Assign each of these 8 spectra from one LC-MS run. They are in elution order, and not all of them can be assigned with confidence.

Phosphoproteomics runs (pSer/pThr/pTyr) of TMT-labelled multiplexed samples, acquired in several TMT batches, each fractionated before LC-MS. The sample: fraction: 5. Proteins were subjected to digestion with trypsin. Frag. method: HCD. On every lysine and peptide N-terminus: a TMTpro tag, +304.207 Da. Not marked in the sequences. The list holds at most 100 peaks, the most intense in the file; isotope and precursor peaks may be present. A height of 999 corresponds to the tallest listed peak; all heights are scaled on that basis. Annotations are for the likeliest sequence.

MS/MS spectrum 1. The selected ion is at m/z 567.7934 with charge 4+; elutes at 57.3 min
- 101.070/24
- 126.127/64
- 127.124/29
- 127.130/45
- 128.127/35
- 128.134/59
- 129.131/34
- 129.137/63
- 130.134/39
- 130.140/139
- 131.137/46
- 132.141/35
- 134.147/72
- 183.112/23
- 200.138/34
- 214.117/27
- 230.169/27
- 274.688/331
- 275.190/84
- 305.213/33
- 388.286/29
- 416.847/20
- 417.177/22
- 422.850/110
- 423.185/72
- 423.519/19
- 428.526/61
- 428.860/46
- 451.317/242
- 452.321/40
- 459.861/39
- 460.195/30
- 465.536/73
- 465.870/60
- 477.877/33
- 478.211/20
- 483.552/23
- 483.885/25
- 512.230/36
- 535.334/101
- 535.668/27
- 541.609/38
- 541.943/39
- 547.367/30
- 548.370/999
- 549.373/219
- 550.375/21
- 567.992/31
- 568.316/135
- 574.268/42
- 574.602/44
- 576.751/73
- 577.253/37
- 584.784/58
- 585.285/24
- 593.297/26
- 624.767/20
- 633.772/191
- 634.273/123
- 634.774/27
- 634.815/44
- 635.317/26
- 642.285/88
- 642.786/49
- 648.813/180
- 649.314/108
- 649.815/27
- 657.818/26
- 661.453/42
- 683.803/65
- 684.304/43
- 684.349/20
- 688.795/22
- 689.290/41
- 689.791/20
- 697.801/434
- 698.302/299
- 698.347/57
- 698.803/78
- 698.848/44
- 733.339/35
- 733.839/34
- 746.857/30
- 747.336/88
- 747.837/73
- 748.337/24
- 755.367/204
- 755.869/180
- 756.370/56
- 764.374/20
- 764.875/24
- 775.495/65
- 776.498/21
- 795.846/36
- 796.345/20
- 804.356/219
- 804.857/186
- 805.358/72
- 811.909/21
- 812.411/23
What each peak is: 548.370 y2, 697.801 b8(2+), 274.688 y2(2+), 698.302 b8(2+) isotope, 451.317 y1, 804.356 b10(2+), 549.373 y2 isotope, 755.367 b10-H3PO4(2+), 633.772 b7(2+), 804.857 b10(2+) isotope, 755.869 b10-H3PO4(2+) isotope, 648.813 b8-H3PO4(2+), 130.140 reporter, 634.273 b7(2+) isotope, 422.850 b7(3+), 649.314 b8-H3PO4(2+) isotope, 747.336 b9(2+), 275.190 y2(2+) isotope, 698.803 b8(2+) 2nd isotope, 465.536 b8(3+), 576.751 b6(2+), 747.837 b9(2+) isotope, 423.185 b7(3+) isotope, 134.147 reporter, 805.358 b10(2+) 2nd isotope, 775.495 y4, 126.127 reporter, 129.137 reporter, 465.870 b8(3+) isotope, 128.134 reporter, 584.784 b7-H3PO4(2+), 698.347 b9-H3PO4(2+), 756.370 b10-H3PO4(2+) 2nd isotope, 131.137 reporter, 127.130 reporter, 574.602 b11(3+) isotope, 698.848 b9-H3PO4(2+) isotope, 574.268 b11(3+), 661.453 y3, 689.290 b8-NH3(2+), 452.321 y1 isotope, 130.134 reporter, 577.253 b6(2+) isotope, 512.230 b5(2+), 795.846 b10-NH3(2+), 132.141 reporter, 128.127 reporter, 129.131 reporter, 305.213 intact tag, 127.124 reporter, 214.117 internal VN, 634.774 b7(2+) 2nd isotope, 649.815 b8-H3PO4(2+) 2nd isotope, 585.285 b7-H3PO4(2+) isotope, 748.337 b9(2+) 2nd isotope, 101.070 immonium Q, 812.411 b11-H3PO4(2+) isotope, 688.795 b8-H2O(2+), 550.375 y2 2nd isotope, 776.498 y4 isotope, 811.909 b11-H3PO4(2+), 624.767 b7-H2O(2+), 689.791 b8-NH3(2+) isotope, 796.345 b10-NH3(2+) isotope, 423.519 b7(3+) 2nd isotope
Call: HRS(+79.97)EEENQVNLPK
Chance of being right: 0.98
PTMs: phosphorylation on S3
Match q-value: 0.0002

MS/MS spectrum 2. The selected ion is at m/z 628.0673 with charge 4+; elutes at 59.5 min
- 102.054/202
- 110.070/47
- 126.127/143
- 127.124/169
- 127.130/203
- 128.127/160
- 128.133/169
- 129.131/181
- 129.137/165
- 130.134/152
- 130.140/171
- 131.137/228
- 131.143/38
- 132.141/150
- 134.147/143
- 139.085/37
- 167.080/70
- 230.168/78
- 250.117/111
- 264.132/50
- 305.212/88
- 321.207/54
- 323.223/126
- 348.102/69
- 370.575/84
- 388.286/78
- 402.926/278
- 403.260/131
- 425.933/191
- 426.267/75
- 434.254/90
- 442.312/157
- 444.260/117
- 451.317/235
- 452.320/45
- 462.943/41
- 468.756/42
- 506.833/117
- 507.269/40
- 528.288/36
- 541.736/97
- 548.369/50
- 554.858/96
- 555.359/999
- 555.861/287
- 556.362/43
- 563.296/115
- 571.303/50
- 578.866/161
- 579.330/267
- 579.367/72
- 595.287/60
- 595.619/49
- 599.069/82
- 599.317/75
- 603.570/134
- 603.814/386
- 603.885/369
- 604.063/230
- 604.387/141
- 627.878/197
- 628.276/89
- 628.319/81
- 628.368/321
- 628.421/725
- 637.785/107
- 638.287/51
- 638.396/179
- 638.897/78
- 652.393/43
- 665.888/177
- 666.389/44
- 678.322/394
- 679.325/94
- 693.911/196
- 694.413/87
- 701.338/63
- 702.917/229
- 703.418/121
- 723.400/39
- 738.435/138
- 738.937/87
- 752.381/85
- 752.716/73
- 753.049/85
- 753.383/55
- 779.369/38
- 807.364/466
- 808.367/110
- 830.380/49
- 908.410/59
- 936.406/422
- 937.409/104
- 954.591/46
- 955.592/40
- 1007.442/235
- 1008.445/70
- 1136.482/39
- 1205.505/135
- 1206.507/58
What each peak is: 555.359 y4(2+), 807.364 b4, 936.406 b5, 678.322 b3, 603.885 y5(2+), 555.861 y4(2+) isotope, 402.926 y5(3+), 1007.442 b6, 451.317 y1, 702.917 y7-H3PO4(2+), 131.137 reporter, 127.130 reporter, 102.054 immonium E, 129.131 reporter, 638.396 y6-H3PO4(2+), 130.140 reporter, 127.124 reporter, 128.133 reporter, 129.137 reporter, 128.127 reporter, 442.312 y2(2+), 130.134 reporter, 132.141 reporter, 126.127 reporter, 134.147 reporter, 604.387 y5(2+) isotope, 738.435 y8-H3PO4(2+), 1205.505 b8-H3PO4, 603.570 precursor-H3PO4(4+), 403.260 y5(3+) isotope, 703.418 y7-H3PO4(2+) isotope, 506.833 y3(2+), 563.296 b2, 808.367 b4 isotope, 937.409 b5 isotope, 679.325 b3 isotope, 434.254 b1, 305.212 intact tag, 738.937 y8-H3PO4(2+) isotope, 370.575 y4(3+), 638.897 y6-H3PO4(2+) isotope, 1008.445 b6 isotope, 908.410 a5, 1206.507 b8-H3PO4 isotope, 452.320 y1 isotope, 556.362 y4(2+) 2nd isotope, 1136.482 b7, 779.369 a4, 131.143 reporter
Call: EEDEEAES(+79.97)PPEKK
Chance of being right: 0.99
PTMs: phosphorylation on S8
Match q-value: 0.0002

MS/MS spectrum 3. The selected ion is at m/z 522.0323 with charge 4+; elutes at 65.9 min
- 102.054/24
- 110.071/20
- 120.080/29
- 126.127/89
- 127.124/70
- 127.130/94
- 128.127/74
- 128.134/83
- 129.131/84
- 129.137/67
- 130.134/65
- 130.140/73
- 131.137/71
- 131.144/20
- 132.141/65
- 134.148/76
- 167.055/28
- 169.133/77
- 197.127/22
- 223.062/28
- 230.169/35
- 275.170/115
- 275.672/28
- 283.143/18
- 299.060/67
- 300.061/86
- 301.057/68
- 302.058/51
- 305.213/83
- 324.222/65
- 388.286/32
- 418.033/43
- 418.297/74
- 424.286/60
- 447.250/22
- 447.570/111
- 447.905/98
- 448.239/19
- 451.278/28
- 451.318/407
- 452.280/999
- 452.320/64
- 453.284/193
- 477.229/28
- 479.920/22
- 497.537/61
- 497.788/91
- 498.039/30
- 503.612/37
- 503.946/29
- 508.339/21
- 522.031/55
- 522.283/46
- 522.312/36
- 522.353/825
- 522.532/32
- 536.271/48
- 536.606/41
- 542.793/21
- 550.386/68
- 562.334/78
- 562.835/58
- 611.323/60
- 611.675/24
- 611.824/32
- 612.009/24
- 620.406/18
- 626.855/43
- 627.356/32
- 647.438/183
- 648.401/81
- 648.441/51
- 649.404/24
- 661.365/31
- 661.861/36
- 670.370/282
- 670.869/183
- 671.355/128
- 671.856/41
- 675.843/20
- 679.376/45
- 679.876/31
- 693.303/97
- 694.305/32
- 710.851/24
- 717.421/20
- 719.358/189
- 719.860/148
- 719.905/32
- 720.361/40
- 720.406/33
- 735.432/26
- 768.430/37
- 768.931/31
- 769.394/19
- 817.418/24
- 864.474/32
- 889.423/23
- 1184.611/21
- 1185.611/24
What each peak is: 452.280 b1, 451.318 y1, 670.370 y9-H3PO4(2+), 453.284 b1 isotope, 719.358 y9(2+), 647.438 y3, 670.869 y9-H3PO4(2+) isotope, 719.860 y9(2+) isotope, 127.130 reporter, 497.788 precursor-H3PO4(4+) isotope, 126.127 reporter, 129.131 reporter, 128.134 reporter, 305.213 intact tag, 648.401 b3, 562.334 y7-H3PO4(2+), 169.133 internal PV-CO, 134.148 reporter, 128.127 reporter, 130.140 reporter, 131.137 reporter, 127.124 reporter, 550.386 y2, 129.137 reporter, 130.134 reporter, 324.222 y3(2+), 132.141 reporter, 452.320 y1 isotope, 497.537 precursor-H3PO4(4+), 611.323 y7(2+), 424.286 a1, 562.835 y7-H3PO4(2+) isotope, 522.031 precursor(4+), 648.441 y3 isotope, 522.283 precursor(4+) isotope, 626.855 y8-H3PO4(2+), 720.361 y9(2+) 2nd isotope, 768.430 y11-H3PO4(2+), 720.406 y10-H3PO4(2+) isotope, 611.824 y7(2+) isotope, 522.532 precursor(4+) 2nd isotope, 719.905 y10-H3PO4(2+), 627.356 y8-H3PO4(2+) isotope, 864.474 b5, 768.931 y11-H3PO4(2+) isotope, 498.039 precursor-H3PO4(4+) 2nd isotope, 120.080 immonium F, 735.432 b4, 649.404 b3 isotope, 710.851 y9-NH3(2+), 102.054 immonium E, 817.418 y11(2+), 197.127 internal PV, 542.793 y6(2+), 717.421 b4-H2O, 131.144 reporter, 110.071 immonium H, 675.843 y8(2+), 620.406 a3
Call: FPVSEHRNS(+79.97)PVK
Chance of being right: 0.99
PTMs: phosphorylation on S9
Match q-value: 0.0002

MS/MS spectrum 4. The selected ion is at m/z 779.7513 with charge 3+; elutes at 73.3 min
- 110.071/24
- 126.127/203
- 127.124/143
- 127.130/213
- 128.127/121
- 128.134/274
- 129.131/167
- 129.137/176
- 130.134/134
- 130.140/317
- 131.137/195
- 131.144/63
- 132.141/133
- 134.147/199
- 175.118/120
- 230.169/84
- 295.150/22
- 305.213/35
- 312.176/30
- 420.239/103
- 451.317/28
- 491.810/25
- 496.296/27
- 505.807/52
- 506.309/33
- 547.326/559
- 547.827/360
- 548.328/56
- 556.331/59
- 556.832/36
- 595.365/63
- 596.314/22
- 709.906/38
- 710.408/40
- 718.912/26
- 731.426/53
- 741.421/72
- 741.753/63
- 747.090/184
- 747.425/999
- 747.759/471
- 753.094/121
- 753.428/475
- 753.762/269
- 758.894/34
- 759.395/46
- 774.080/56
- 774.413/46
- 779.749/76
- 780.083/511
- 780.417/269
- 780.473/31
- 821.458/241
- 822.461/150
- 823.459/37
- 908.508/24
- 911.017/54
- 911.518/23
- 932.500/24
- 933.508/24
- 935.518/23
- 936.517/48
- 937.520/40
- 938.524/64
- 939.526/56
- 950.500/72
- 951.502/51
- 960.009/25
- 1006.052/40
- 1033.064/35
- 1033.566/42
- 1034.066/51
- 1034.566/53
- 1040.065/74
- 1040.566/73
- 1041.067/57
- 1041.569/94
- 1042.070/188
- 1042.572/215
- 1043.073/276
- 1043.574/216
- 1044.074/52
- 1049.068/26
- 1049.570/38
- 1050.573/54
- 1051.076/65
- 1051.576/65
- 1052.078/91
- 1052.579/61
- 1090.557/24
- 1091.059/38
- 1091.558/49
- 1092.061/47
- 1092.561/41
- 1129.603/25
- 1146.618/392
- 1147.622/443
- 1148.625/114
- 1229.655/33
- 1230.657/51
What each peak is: 547.326 b5-H3PO4(2+), 1147.622 y10 isotope, 1146.618 y10, 547.827 b5-H3PO4(2+) isotope, 130.140 reporter, 128.134 reporter, 821.458 y7, 127.130 reporter, 126.127 reporter, 134.147 reporter, 131.137 reporter, 747.090 precursor-H3PO4(3+), 129.137 reporter, 129.131 reporter, 822.461 y7 isotope, 127.124 reporter, 130.134 reporter, 132.141 reporter, 128.127 reporter, 175.118 y1, 1148.625 y10 2nd isotope, 420.239 b1, 779.749 precursor(3+), 950.500 y8, 131.144 reporter, 595.365 y5, 774.080 precursor-NH3(3+), 548.328 b5-H3PO4(2+) 2nd isotope, 505.807 b4(2+), 951.502 y8 isotope, 759.395 b8(2+) isotope, 774.413 precursor-NH3(3+) isotope, 710.408 b8-H3PO4(2+) isotope, 1049.570 y9, 709.906 b8-H3PO4(2+), 823.459 y7 2nd isotope, 305.213 intact tag, 758.894 b8(2+), 506.309 b4(2+) isotope, 1229.655 y11-H3PO4, 312.176 y2, 496.296 y4, 1129.603 y10-NH3, 110.071 immonium H, 596.314 b5(2+), 295.150 y2-NH3
Call: DTGKT(+79.97)PVEPEVAIHR
Chance of being right: 0.99
PTMs: phosphorylation on T5
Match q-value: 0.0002

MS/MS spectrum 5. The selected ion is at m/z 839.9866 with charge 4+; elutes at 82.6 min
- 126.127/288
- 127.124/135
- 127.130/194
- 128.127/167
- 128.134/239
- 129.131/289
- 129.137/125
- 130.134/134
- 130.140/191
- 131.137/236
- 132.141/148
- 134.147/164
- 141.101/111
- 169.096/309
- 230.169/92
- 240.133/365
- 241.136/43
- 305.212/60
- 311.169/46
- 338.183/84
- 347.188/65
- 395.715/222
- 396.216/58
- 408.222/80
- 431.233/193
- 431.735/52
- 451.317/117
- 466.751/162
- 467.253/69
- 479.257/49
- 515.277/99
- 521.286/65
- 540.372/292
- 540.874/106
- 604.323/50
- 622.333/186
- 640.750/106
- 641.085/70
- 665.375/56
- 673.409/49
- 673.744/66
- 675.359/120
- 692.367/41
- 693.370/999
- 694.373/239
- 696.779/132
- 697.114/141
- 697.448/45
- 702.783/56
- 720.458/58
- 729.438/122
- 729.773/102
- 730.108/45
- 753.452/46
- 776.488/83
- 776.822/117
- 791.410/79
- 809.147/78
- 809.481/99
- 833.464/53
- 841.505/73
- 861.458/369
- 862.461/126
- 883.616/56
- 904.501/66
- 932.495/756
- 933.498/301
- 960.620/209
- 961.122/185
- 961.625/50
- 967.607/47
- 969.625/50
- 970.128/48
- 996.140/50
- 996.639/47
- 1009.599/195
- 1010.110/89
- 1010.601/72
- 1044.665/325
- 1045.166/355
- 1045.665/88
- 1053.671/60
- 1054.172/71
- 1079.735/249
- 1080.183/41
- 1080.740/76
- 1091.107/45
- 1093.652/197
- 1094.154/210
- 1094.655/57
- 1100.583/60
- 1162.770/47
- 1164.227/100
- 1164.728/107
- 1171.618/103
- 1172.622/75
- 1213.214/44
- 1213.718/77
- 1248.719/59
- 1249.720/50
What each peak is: 693.370 b4, 932.495 b7, 861.458 b6, 240.133 internal APA, 1045.166 y11-H3PO4(2+) isotope, 1044.665 y11-H3PO4(2+), 169.096 internal AP, 933.498 b7 isotope, 540.372 y4(2+), 129.131 reporter, 126.127 reporter, 1079.735 y4, 128.134 reporter, 694.373 b4 isotope, 131.137 reporter, 1094.154 y11(2+) isotope, 960.620 y9-H3PO4(2+), 1093.652 y11(2+), 127.130 reporter, 130.140 reporter, 622.333 b3, 961.122 y9-H3PO4(2+) isotope, 128.127 reporter, 134.147 reporter, 132.141 reporter, 127.124 reporter, 130.134 reporter, 862.461 b6 isotope, 129.137 reporter, 729.438 y11(3+), 675.359 b4-H2O, 451.317 y1, 141.101 internal AP-CO, 1164.728 y14-H3PO4(2+) isotope, 540.874 y4(2+) isotope, 1171.618 b10, 729.773 y11(3+) isotope, 1164.227 y14-H3PO4(2+), 809.481 y14(3+) isotope, 1045.665 y11-H3PO4(2+) 2nd isotope, 408.222 internal PAAPA, 809.147 y14(3+), 1213.718 y14(2+) isotope, 1080.740 y4 isotope, 1172.622 b10 isotope, 673.744 y9(3+) isotope, 904.501 a7, 521.286 b2, 305.212 intact tag, 1100.583 b9, 1094.655 y11(2+) 2nd isotope, 665.375 a4, 883.616 y2, 833.464 a6, 604.323 b3-H2O, 996.140 y10-H3PO4(2+), 961.625 y9-H3PO4(2+) 2nd isotope, 673.409 y9(3+), 479.257 internal PAAPAA, 996.639 y10-H3PO4(2+) isotope, 1162.770 y5-H3PO4, 311.169 internal APAA, 730.108 y11(3+) 2nd isotope, 1213.214 y14(2+), 241.136 internal APA isotope, 1080.183 y12-H3PO4(2+)
Call: SETAPAAPAAPAPVEKT(+79.97)PVKK
Chance of being right: 0.99
PTMs: phosphorylation on T17
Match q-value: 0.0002

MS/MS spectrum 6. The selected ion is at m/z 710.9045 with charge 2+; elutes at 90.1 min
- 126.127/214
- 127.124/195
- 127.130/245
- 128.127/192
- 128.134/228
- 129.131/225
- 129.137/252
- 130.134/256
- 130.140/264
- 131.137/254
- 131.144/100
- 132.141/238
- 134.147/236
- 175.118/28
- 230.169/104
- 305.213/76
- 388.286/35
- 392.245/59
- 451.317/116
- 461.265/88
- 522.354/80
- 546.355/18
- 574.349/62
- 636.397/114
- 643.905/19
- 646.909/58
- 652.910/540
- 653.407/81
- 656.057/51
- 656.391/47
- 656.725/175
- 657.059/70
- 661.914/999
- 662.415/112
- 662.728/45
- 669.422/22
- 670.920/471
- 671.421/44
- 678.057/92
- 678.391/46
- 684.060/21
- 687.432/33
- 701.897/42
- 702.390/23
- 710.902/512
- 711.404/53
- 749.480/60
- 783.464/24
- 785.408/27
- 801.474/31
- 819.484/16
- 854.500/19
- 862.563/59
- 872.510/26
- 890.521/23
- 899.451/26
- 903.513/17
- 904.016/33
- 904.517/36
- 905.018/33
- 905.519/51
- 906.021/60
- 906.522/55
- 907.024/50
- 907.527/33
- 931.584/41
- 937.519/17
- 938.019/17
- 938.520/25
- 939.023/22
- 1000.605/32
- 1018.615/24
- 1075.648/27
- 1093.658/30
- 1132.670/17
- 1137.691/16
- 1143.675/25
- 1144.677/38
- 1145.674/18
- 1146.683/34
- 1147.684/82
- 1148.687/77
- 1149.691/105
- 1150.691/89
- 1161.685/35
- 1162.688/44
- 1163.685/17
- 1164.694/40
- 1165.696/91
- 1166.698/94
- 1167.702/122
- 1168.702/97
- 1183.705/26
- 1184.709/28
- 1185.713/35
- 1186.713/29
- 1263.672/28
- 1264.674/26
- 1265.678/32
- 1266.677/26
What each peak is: 661.914 precursor-H3PO4(2+), 710.902 precursor(2+), 130.140 reporter, 130.134 reporter, 131.137 reporter, 129.137 reporter, 127.130 reporter, 132.141 reporter, 134.147 reporter, 128.134 reporter, 129.131 reporter, 126.127 reporter, 127.124 reporter, 128.127 reporter, 451.317 y1, 636.397 y3, 662.415 precursor-H3PO4(2+) isotope, 131.144 reporter, 461.265 b2-H3PO4, 522.354 y2, 305.213 intact tag, 574.349 b3-H3PO4, 749.480 y4, 862.563 y5, 392.245 b1, 711.404 precursor(2+) isotope, 701.897 precursor-H2O(2+), 931.584 y6-H3PO4, 687.432 b4-H3PO4, 801.474 b5-H3PO4, 785.408 b4, 872.510 b6-H3PO4, 899.451 b5, 702.390 precursor-NH3(2+)
Call: SS(+79.97)ILNAK
Chance of being right: 0.50
Lower-ranked matches: SS(+79.97)LLNAK [0.50]
These differ only by I and L, which have the same mass.

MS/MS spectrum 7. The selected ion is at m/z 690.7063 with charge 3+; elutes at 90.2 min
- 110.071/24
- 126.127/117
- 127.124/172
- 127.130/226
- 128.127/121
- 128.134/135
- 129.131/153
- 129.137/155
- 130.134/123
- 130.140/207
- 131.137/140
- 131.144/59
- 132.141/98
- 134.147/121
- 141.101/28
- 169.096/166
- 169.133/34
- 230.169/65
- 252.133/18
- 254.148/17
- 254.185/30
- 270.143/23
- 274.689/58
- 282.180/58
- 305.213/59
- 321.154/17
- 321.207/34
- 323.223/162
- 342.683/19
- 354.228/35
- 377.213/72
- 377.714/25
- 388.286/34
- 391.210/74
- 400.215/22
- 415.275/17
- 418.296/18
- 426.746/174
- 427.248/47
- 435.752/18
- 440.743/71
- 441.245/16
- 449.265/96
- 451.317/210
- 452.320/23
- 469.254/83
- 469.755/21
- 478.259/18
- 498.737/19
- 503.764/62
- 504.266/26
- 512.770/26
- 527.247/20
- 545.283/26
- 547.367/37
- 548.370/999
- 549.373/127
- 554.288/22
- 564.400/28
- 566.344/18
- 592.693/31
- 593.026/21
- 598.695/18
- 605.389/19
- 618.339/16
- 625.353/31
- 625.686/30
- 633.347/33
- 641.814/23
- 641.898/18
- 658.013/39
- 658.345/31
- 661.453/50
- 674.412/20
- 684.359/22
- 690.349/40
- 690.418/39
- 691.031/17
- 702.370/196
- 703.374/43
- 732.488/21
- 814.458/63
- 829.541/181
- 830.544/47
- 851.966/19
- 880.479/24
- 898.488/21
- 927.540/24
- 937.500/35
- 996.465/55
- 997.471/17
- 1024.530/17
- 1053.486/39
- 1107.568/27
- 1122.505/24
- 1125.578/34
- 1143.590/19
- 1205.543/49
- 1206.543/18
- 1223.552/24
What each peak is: 548.370 y2, 127.130 reporter, 451.317 y1, 130.140 reporter, 702.370 b5-H3PO4, 829.541 y5, 127.124 reporter, 169.096 internal PA, 129.137 reporter, 129.131 reporter, 131.137 reporter, 128.134 reporter, 549.373 y2 isotope, 130.134 reporter, 134.147 reporter, 128.127 reporter, 126.127 reporter, 132.141 reporter, 449.265 b2, 131.144 reporter, 305.213 intact tag, 274.689 y2(2+), 282.180 internal PAI, 996.465 b7, 661.453 y3, 830.544 y5 isotope, 703.374 b5-H3PO4 isotope, 1053.486 b8, 633.347 b4, 141.101 internal PA-CO, 1223.552 b10-H2O, 1122.505 b9-H2O, 452.320 y1 isotope, 270.143 internal TPA, 732.488 y4, 898.488 b7-H3PO4, 1143.590 b10-H3PO4, 252.133 internal TPA-H2O, 997.471 b7 isotope, 254.148 internal PVG, 415.275 y5(2+)
Call: GSPSS(+79.97)PVGSTPAIPK
Chance of being right: 0.98
PTMs: phosphorylation on S5
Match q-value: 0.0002

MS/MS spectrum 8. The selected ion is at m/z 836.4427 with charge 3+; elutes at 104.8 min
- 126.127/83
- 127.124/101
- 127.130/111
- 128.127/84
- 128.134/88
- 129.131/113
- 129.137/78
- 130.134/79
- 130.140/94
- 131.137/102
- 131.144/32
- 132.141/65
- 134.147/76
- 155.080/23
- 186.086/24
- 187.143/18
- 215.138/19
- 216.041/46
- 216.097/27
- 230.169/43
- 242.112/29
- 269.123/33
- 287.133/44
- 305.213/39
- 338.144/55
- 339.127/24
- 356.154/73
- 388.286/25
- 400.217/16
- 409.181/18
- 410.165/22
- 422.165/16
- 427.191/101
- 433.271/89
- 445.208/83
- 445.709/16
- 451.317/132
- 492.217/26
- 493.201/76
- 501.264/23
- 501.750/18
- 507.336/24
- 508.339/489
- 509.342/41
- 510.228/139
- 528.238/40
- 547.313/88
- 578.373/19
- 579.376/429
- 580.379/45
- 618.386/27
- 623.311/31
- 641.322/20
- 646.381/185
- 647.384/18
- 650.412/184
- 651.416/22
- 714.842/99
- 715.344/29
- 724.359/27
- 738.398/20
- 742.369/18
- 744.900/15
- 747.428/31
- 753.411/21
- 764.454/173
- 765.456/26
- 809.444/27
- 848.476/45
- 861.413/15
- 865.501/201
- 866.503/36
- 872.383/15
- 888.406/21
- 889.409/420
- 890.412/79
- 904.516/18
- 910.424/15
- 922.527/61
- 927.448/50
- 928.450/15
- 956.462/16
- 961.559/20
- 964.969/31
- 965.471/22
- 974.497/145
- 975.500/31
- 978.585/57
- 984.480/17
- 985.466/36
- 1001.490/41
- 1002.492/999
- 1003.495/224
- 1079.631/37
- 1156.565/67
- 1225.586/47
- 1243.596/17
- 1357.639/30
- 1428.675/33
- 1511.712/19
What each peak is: 1002.492 b5, 508.339 y2, 579.376 y3, 889.409 b4, 1003.495 b5 isotope, 865.501 y6, 646.381 b3, 650.412 y4, 764.454 y5, 974.497 a5, 451.317 y1, 129.131 reporter, 127.130 reporter, 131.137 reporter, 127.124 reporter, 427.191 internal PGSNA, 130.140 reporter, 433.271 b1, 547.313 b2, 128.134 reporter, 128.127 reporter, 126.127 reporter, 130.134 reporter, 890.412 b4 isotope, 129.137 reporter, 134.147 reporter, 356.154 internal PGSN, 1156.565 b7, 132.141 reporter, 978.585 y7, 1225.586 b8-H2O, 216.041 immonium Y(ph), 580.379 y3 isotope, 848.476 y6-NH3, 287.133 internal NAT, 509.342 y2 isotope, 528.238 internal PGSNAT, 305.213 intact tag, 1079.631 y8, 985.466 b5-NH3, 866.503 y6 isotope, 269.123 internal NAT-H2O, 1428.675 b10, 131.144 reporter, 747.428 y5-NH3, 975.500 a5 isotope, 1357.639 b9, 242.112 internal PGS, 618.386 a3, 216.097 internal TN, 765.456 y5 isotope, 186.086 internal NA, 155.080 internal PG, 651.416 y4 isotope, 753.411 y13(2+), 961.559 y7-NH3, 215.138 internal TL, 1511.712 b11-H2O, 187.143 internal TL-CO, 647.384 b3 isotope, 984.480 b5-H2O, 1243.596 b8, 400.217 internal NATL, 744.900 y13-NH3(2+), 872.383 b4-NH3, 861.413 a4
Call: QNVY(+79.97)IPGSNATLTNAAGK
Chance of being right: 0.99
PTMs: phosphorylation on Y4
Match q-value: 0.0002